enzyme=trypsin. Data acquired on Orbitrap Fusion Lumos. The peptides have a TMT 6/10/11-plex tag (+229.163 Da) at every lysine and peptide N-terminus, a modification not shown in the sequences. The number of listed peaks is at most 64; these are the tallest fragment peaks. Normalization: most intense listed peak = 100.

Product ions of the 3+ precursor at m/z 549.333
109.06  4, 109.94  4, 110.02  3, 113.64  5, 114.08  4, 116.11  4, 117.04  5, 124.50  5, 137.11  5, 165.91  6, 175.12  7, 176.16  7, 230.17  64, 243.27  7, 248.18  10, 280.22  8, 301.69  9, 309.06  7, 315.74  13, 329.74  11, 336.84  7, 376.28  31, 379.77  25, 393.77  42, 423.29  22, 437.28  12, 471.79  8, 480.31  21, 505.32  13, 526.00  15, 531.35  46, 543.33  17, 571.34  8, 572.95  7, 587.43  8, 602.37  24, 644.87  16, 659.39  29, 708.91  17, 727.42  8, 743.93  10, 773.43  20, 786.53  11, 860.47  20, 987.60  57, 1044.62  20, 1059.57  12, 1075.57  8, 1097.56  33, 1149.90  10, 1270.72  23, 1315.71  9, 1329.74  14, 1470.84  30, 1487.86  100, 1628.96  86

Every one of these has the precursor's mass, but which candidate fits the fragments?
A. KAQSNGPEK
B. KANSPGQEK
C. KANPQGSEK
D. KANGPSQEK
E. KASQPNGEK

Pick A, KAQSNGPEK. Compare the matched b and y ions: 17 for A, 7 for B, 7 for C, 7 for D and 9 for E.

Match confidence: very high, 99%
Peak assignments: cleaved tag at 230.17 | b5 at 987.60 | b3^2+ at 393.77 | y1 at 376.28 | y4 at 659.39 | y3 at 602.37 | b8 at 1270.72 | b6 at 1044.62 | y6 at 860.47 | y5 at 773.43 | precursor-H2O^3+ at 543.33 | y2 at 505.32 | b4^2+ at 437.28 | y8 at 1059.57 | b3 at 786.53 | b2^2+ at 329.74 | y3^2+ at 301.69 | b1 at 587.43 | b7^2+ at 571.34